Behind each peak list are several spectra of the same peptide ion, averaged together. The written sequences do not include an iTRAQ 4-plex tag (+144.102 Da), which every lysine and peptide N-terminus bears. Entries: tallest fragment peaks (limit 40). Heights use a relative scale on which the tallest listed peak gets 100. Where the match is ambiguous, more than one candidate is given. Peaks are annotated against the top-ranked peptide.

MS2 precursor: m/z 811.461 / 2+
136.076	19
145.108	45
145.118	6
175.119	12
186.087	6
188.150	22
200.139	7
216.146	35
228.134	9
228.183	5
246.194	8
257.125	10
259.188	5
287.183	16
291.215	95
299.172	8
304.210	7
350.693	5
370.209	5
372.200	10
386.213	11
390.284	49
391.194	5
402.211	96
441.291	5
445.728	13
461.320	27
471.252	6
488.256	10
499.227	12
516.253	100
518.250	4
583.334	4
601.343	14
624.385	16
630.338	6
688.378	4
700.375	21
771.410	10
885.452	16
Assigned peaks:
  516.253 b4
  402.211 b3
  291.215 y1
  390.284 y2
  145.108 intact tag
  216.146 b1
  461.320 y3
  188.150 a1
  700.375 b6
  136.076 immonium Y
  287.183 b2
  885.452 b8
  624.385 y4
  499.227 b4-NH3
  771.410 b7
  257.125 int. AAN
  488.256 a4
  228.134 int. NI
  299.172 int. NIA
  200.139 int. NI-CO
  186.087 int. AN
  259.188 a2
  370.209 int. NIAA
  391.194 int. NLY
ID: AADNIAANLYAVK
Estimated confidence: confident, 99%
Alternative assignments: none
Molecular formula: C67[13C]6H120N18[15N]2O21; Calculated mass: 1620.9079 Da; Intensity explained: 84%; Protein match: Photosystem II stability/assembly factor HCF136, chloroplastic (HCF136, O82660); Species: Arabidopsis thaliana; Order not fixed by the main ion series: I5-A6

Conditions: Taxonomy: Arabidopsis thaliana. Fragmentation: HCD.